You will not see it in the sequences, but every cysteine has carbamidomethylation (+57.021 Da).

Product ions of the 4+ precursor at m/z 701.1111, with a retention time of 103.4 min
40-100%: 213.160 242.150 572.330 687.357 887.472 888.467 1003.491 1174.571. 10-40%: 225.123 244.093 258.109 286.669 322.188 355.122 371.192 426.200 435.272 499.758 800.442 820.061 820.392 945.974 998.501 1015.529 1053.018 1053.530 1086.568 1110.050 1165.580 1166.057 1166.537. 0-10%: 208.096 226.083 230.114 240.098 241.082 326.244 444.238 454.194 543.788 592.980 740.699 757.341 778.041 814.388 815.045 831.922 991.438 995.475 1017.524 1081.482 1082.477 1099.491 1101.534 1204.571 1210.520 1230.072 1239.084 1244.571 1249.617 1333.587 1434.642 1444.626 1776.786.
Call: IVLQENVDDLREQYAQSIDHIFR
Reliability: 99%
PTMs: none
Formula: C123H193N35O40
Monoisotopic mass: 2800.4144 Da
Intensity explained: 73%
Bond coverage: 17 of 22
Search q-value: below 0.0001
Protein: ABC transporter ATP-binding protein (IGS65_002335, A0AAX1K3Q0)
Taxon: Streptococcus mutans
Observed mass: 2800.415 Da
Annotated peaks:
213.160	b2
226.083	int. EN-H2O
230.114	int. QE-CO
240.098	int. QE-H2O
242.150	int. LQ
244.093	int. EN
258.109	int. QE
286.669	y4++
322.188	y2
326.244	b3
371.192	int. LQE
435.272	y3
444.238	y7++
499.758	y8-NH3++
543.788	y9++
572.330	y4
687.357	y5
800.442	y6
831.922	y13++
887.472	y7
888.467	y14++
945.974	y15++
998.501	y8-NH3
1003.491	y16++
1015.529	y8
1053.018	y17++
1086.568	y9
1101.534	y18-NH3++
1110.050	y18++
1166.057	y19-NH3++
1174.571	y19++
1230.072	y20-NH3++

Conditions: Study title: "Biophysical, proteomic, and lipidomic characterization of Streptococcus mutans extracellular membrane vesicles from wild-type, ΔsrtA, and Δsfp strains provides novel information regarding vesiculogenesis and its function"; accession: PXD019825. The sample derives from Streptococcus mutans serotype C. Sample details: material: cytoplasmic membrane; medium: Terleckyj defined medium; genotype: sfp deletion. Cleavage enzyme: trypsin. Instrument = Q Exactive HF.